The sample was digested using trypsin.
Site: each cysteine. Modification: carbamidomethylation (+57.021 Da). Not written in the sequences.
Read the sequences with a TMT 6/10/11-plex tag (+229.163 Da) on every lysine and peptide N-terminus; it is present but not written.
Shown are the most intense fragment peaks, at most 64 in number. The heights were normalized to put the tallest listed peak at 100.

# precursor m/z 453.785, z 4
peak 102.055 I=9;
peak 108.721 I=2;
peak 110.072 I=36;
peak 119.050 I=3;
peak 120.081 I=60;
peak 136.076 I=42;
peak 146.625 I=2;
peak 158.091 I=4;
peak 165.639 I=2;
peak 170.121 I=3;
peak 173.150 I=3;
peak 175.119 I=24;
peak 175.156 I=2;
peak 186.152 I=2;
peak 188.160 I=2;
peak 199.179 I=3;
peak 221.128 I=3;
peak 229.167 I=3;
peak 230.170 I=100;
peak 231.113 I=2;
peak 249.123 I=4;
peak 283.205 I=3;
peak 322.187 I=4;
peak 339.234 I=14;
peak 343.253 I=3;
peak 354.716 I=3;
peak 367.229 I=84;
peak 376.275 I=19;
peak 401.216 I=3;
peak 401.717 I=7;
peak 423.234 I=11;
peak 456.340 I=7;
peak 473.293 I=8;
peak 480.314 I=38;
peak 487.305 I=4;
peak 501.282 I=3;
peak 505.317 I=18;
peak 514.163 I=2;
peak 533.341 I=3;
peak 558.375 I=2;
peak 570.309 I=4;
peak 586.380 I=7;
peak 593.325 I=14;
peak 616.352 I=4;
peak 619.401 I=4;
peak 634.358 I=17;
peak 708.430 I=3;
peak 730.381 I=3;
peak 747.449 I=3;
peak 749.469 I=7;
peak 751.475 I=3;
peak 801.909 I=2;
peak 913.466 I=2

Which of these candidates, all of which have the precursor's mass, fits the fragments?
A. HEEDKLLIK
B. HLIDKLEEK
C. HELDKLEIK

Option B. b and y ions with a match: 2 for A, 9 for B and 2 for C.

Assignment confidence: secure, 99%
Fragment assignments: 376.275: y1; 505.317: y2; 634.358: y3; 747.449: y4; 367.229: b1; 480.314: b2; 708.430: b4; 354.716: b4(2+); 533.341: b5(2+); 487.305: y2-H2O; 616.352: y3-H2O; 339.234: a1; 586.380: int(IDK); 102.055: imm(E); 110.072: imm(H); 230.170: intact tag